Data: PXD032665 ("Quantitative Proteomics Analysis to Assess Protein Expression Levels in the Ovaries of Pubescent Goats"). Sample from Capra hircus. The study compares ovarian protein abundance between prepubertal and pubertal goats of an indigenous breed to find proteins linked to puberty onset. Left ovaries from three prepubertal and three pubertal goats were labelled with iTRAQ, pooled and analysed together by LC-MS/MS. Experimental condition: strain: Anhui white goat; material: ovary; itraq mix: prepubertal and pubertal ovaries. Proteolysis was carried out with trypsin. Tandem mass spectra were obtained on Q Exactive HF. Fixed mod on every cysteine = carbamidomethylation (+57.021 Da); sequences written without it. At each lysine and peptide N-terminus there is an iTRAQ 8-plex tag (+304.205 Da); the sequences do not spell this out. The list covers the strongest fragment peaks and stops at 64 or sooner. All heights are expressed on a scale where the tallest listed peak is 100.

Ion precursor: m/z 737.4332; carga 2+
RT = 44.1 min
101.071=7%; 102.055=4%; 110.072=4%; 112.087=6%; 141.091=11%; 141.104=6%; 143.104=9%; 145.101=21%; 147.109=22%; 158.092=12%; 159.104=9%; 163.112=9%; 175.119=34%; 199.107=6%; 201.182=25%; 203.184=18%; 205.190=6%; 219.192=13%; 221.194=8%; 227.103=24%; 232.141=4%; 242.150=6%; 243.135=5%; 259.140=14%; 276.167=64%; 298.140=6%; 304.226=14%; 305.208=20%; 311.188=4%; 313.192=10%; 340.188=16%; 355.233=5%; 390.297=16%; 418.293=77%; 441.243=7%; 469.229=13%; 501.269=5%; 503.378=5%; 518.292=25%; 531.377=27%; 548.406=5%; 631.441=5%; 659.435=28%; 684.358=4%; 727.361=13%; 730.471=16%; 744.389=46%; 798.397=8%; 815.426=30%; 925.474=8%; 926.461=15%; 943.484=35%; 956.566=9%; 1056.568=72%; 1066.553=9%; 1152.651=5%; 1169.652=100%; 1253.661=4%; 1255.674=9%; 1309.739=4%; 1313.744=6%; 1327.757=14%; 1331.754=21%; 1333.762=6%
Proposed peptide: LLQAPELETR
How sure: firm
Other possibilities: n/a
Modified residues: only the fixed ones | Error: +0.9 ppm | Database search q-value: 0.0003 | Source protein: NAD(+) hydrolase SARM1 (SARM1, A0A452DP93) | Precursor neutral mass: 1472.852 Da
Fragment ions:
imm(Q) 101.07
imm(E) 102.06
imm(R-NH3) 112.09
y1-NH3 158.09
y1 175.12
int(PE-CO) 199.11
int(PE) 227.10
int(LQ) 242.15
int(EL) 243.14
y2-NH3 259.14
y2 276.17
int(APE) 298.14
int(PEL) 340.19
a1 390.30
b1 418.29
int(PELE) 469.23
y4-NH3 501.27
y4 518.29
b2 531.38
a3 631.44
b3 659.44
y6-NH3 727.36
b4 730.47
y6 744.39
y7-NH3 798.40
y7 815.43
y8-H2O 925.47
y8-NH3 926.46
y8 943.48
b6 956.57
y9 1056.57